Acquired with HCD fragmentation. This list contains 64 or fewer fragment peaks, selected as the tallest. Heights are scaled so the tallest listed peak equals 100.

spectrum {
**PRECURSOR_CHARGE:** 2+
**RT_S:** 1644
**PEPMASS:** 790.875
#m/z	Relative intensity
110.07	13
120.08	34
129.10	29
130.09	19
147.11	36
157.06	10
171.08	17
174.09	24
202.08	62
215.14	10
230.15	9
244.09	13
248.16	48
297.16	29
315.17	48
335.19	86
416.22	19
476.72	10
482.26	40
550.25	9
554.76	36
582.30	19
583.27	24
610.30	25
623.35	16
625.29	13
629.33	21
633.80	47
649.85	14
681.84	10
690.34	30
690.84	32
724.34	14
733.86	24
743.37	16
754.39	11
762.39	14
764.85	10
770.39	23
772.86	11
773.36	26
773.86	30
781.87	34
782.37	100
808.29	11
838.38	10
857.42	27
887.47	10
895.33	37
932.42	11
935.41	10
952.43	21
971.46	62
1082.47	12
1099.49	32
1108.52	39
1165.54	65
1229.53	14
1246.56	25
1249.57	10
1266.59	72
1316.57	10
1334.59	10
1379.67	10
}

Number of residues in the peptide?
It has 14 residues.

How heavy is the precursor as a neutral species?
1579.735 Da. Working: subtract the proton mass 1.00728 from the m/z, then multiply by 2.

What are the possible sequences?
NSLTGHNNNFFSTK
Posterior probability: 99%

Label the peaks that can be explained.
  110.07 imm. H
  120.08 imm. F
  129.10 y_1-H2O
  130.09 y_1-NH3
  147.11 y_1
  174.09 a_2
  202.08 b_2
  215.14 internal-LT
  230.15 y_2-H2O
  248.16 y_2
  297.16 b_3-H2O
  315.17 b_3
  335.19 y_3
  416.22 b_4
  476.72 b_9^2
  482.26 y_4
  550.25 b_10^2
  554.76 y_9^2
  582.30 a_6
  583.27 y_10^2
  610.30 b_6
  625.29 y_11-NH3^2
  629.33 y_5
  633.80 y_11^2
  690.34 y_12^2
  690.84 y_12^2+i
  724.34 b_7
  733.86 y_13^2
  743.37 y_6
  781.87 precursor-H2O^2
  782.37 precursor-NH3^2
  838.38 b_8
  857.42 y_7
  952.43 b_9
  971.46 y_8
  1082.47 b_10-NH3
  1099.49 b_10
  1108.52 y_9
  1165.54 y_10
  1229.53 b_11-NH3
  1246.56 b_11
  1249.57 y_11-NH3
  1266.59 y_11
  1316.57 b_12-NH3
  1379.67 y_12

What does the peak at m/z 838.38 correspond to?
Identity of m/z 838.38: b_8 - the first 8 residues (NSLTGHNN), charge 1+.